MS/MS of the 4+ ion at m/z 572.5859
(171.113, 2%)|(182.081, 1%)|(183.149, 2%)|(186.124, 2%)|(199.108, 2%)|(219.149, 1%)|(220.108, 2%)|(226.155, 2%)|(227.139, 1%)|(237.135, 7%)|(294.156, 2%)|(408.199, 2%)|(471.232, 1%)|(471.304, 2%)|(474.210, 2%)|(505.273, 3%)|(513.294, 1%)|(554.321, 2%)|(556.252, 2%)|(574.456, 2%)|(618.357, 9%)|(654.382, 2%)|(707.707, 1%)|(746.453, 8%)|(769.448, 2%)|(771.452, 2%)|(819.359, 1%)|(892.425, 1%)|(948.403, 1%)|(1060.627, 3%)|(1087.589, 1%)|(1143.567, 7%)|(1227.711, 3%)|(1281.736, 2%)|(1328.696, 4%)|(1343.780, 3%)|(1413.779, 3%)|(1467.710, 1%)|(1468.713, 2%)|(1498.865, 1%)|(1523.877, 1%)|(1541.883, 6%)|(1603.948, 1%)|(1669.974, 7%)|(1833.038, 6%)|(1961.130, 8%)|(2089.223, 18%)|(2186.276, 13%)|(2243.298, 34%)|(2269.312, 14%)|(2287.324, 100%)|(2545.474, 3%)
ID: TPKKTVSSRLEWKKLGRSVS
P(correct): 90%
Close rivals: none in contention
Mods: none; Formula: C101H175N31O29; Cleavages seen: 9 of 19; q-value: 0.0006; Species: Homo sapiens; Neutral mass: 2286.314 Da
What each peak is:
2287.324,p
2089.223,y18
2186.276,y19
618.357,y6
1961.130,y17
746.453,y7
1669.974,b14
1541.883,b13
1833.038,y16
1227.711,b11
505.273,y5
1060.627,y9
1413.779,b12
171.113,a2
654.382,y17 3+
199.108,b2
219.149,b4-H2O 2+
1523.877,b13-H2O

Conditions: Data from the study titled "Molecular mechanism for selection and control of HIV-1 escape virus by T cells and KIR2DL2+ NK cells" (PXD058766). Organisms in this study: Homo sapiens and Human immunodeficiency virus 1. The sample: strain: CD4.221-C*12:02; material: B lymphoblastoid cells; treatment: HIV-1 NL4-3 PolV472A infection; genotype: virus Pol V472A mutant; time: 3 days post infection; extract: HLA class I peptides (W6/32 immunoprecipitation); fraction: even fraction pool. A protease was not used on the sample before the peptides were measured. For these measurements the instrument was Q Exactive HF.